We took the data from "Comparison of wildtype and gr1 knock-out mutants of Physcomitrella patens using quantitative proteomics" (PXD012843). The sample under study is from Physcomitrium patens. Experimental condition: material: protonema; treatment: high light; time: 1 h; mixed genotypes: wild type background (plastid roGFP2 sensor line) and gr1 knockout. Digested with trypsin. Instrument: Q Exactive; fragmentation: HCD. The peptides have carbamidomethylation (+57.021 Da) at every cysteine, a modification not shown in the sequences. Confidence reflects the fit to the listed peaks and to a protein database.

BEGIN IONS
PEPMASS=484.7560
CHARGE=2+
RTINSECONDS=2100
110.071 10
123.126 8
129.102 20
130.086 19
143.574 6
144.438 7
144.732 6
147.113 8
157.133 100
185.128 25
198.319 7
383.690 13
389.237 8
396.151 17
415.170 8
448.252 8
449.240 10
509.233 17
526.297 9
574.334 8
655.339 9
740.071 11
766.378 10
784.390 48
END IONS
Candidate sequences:
1. AIEEHIEK | secure
Molecular formula: C42H69N11O15
Calculated mass: 967.4975 Da
Mass error: -0.0 ppm
Explained intensity: 82%
Precursor neutral mass: 967.497 Da
Stretches of unproven order: I6-E7
Peaks accounted for:
110.071	imm H
129.102	y1-H2O
130.086	y1-NH3
147.113	y1
157.133	a2
185.128	b2
383.690	y6-H2O²⁺
389.237	y3
396.151	internal-EEH
449.240	y7²⁺
509.233	internal-IEEH
526.297	y4
655.339	y5
766.378	y6-H2O
784.390	y6